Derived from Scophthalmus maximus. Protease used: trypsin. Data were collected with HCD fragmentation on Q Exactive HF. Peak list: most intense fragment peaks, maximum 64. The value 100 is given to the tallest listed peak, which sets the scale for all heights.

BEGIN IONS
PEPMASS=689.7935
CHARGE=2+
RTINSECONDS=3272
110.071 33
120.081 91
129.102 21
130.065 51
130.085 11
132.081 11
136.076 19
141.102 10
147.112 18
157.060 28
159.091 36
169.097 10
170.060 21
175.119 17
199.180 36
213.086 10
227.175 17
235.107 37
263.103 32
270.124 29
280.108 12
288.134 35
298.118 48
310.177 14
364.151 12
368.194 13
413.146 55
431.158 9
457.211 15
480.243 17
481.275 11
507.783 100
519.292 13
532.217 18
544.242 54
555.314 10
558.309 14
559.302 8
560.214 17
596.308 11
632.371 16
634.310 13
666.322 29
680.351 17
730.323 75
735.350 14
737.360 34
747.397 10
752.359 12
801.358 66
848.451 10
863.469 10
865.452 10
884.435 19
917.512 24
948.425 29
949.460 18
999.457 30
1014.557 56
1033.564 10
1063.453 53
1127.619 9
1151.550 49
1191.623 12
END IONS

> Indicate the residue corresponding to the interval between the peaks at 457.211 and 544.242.
That is a gap of 87.031, so it matches serine (S) (residue mass 87.032).

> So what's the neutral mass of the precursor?
1377.572 Da, obtained as 2 × (m/z − 1.00728).

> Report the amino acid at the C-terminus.
The residue is lysine (K).

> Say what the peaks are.
120.081 is F immonium, 129.102 is y1-18, 130.085 is y1-17, 136.076 is Y immonium, 147.112 is y1, 159.091 is W immonium, 288.134 is a2, 298.118 is b2-18, 310.177 is y2, 413.146 is b3-18, 431.158 is b3, 457.211 is y3, 480.243 is y4-64, 544.242 is y4, 560.214 is b4-18, 666.322 is y5-64, 730.323 is y5, 737.360 is y6-64, 801.358 is y6, 884.435 is y7-64, 948.425 is y7, 999.457 is y8-64, 1063.453 is y8

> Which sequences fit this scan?
EWDFAWSM[+15.9949]YK [0.99]

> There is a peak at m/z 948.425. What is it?
m/z 948.425 represents y7, namely the last 7 residues (FAWSMYK), charge 1+.

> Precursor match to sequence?
The computed m/z is 689.7923; the error is therefore +1.8 ppm.